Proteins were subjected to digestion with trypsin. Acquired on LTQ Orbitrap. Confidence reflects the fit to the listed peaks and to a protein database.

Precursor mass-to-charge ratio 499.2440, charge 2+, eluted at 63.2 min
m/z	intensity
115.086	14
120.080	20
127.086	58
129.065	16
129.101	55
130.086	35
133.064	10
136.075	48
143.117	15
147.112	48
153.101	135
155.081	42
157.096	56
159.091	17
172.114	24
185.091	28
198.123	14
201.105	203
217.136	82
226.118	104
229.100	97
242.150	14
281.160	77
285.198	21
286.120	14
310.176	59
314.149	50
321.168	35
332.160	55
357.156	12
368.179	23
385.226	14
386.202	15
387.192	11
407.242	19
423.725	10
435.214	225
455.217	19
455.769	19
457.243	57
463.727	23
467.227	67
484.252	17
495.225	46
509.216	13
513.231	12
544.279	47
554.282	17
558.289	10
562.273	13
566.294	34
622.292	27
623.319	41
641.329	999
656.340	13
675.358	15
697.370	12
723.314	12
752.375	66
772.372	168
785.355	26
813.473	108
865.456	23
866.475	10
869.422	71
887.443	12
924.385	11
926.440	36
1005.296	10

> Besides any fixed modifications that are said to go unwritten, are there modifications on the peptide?
None to report.

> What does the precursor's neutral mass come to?
996.473 Da, where the mass equals 2 times (m/z − 1.00728).

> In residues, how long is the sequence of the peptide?
Residues: 9.

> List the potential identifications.
AGPMPSFYK
Assignment confidence: secure

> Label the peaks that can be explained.
120.080 immonium F; 127.086 internal GP-CO; 129.065 b2; 129.101 y1-H2O; 130.086 y1-NH3; 136.075 immonium Y; 147.112 y1; 155.081 internal GP; 157.096 internal PS-CO; 185.091 internal PS; 198.123 a3; 201.105 internal PM-CO; 226.118 b3; 229.100 internal PM; 286.120 internal GPM; 310.176 y2; 314.149 internal PSF-H2O; 321.168 y5²⁺; 332.160 internal PSF; 357.156 b4; 435.214 y7²⁺; 455.217 y8-NH3²⁺; 457.243 y3; 463.727 y8²⁺; 495.225 internal PSFY; 544.279 y4; 623.319 y5-H2O; 641.329 y5; 723.314 internal PMPSFY; 772.372 y6; 869.422 y7; 926.440 y8

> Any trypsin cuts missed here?
There are none.

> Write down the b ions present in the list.
b2, b3 and b4.

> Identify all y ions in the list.
y1, y2, y3, y4, y5, y6, y7 and y8.

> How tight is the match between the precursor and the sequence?
By calculation the m/z is 499.2442, which means an error of -0.4 ppm.